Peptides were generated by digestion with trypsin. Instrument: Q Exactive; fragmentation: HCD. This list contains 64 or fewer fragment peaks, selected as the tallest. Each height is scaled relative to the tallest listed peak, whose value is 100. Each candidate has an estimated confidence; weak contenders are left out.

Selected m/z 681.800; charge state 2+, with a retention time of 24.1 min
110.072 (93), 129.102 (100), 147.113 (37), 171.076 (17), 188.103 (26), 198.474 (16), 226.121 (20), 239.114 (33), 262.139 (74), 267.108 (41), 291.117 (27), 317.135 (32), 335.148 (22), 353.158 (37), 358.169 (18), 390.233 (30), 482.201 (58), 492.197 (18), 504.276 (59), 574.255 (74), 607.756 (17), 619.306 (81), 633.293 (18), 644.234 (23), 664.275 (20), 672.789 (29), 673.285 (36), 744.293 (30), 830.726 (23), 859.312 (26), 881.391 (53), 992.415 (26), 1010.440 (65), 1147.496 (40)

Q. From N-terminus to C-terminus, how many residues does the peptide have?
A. The peptide has 11 residues.

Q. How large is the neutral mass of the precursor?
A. Multiplying (m/z − 1.00728) by 2 gives a neutral mass of 1361.585 Da.

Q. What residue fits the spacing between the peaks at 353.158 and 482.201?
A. The spacing of 129.043 matches glutamate (E), whose residue mass is 129.043.

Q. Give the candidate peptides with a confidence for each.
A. NTHEFDN(deam)NKDK [very likely, 95%]

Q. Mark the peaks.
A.
129.102,y1-H2O
110.072,imm H
619.306,y5
574.255,y9^2
262.139,y2
1010.440,y8
504.276,y4
482.201,b4
881.391,y7
267.108,int HE
1147.496,y9
353.158,b3
147.113,y1
673.285,precursor-NH3^2
239.114,int TH
390.233,y3
744.293,b6
672.789,precursor-H2O^2
859.312,b7
992.415,y8-H2O
188.103,a2
335.148,b3-H2O
358.169,int N(deam)NK